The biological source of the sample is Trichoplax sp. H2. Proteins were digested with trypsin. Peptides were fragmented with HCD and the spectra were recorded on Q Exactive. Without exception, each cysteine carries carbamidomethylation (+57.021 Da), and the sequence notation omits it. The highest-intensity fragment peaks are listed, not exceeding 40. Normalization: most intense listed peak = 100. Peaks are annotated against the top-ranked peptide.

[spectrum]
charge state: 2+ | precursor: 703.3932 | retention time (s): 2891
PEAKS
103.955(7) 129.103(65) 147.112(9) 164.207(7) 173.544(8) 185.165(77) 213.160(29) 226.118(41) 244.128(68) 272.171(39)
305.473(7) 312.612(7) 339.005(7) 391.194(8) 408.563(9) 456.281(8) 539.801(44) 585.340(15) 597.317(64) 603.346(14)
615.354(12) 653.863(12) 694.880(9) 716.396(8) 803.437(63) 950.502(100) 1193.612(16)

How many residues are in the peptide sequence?
12 amino acid residues.

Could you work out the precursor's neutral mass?
Computed: 1404.772 Da. Method: (m/z − 1.00728) × 2.

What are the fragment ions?
a2 185.165
b2 213.160
internal DK 244.128
y2 272.171
internal DKF 391.194
b4 456.281
y9^2 539.801
b5-H2O 585.340
y10^2 597.317
b5 603.346
y5 615.354
y11^2 653.863
p-NH3^2 694.880
y6 716.396
y7 803.437
y8 950.502
y10 1193.612

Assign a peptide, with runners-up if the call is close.
VIDKFSTSQKPR (99%)

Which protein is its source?
Glycosyl hydrolase family 13 catalytic domain-containing protein (TRIADDRAFT_52838, B3RKN9, Trichoplax adhaerens), residues 340 to 351.

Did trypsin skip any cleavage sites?
Number missed: 1, directly after K4.

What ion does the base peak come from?
m/z 950.502 represents y8, namely the last 8 residues (FSTSQKPR), charge 1+.